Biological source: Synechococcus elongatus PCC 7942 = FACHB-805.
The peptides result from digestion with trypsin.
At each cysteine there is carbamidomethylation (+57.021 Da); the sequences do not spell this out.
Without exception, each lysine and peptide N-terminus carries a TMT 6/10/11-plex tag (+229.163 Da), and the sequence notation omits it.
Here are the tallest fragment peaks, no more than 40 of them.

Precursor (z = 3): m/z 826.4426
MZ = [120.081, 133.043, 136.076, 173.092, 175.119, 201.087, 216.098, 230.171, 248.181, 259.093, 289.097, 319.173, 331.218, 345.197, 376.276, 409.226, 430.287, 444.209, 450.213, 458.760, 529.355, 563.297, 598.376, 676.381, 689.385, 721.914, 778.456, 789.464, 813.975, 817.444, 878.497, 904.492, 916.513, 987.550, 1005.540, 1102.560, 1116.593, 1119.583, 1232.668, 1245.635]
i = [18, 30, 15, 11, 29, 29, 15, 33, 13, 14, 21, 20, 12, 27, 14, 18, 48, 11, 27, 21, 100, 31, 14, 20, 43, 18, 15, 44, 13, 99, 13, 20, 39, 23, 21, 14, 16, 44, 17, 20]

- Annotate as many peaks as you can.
  175.119 is y1, 319.173 is y3, 450.213 is y4, 563.297 is y5, 676.381 is y6, 789.464 is y7, 904.492 is y8, 1005.540 is y9, 1119.583 is y10, 1232.668 is y11, 331.218 is b1, 430.287 is b2, 529.355 is b3, 689.385 is b4, 817.444 is b5, 916.513 is b6, 987.550 is b7, 1116.593 is b8, 1245.635 is b9, 1102.560 is y10-NH3, 173.092 is internal AE-CO, 201.087 is internal AE, 216.098 is internal NT, 259.093 is internal EE, 289.097 is internal CQ, 444.209 is internal INTD, 133.043 is imm C(cam), 230.171 is tag ion

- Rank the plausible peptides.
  {"TVVCQVAEEINTDLIIMGSR": "very high"}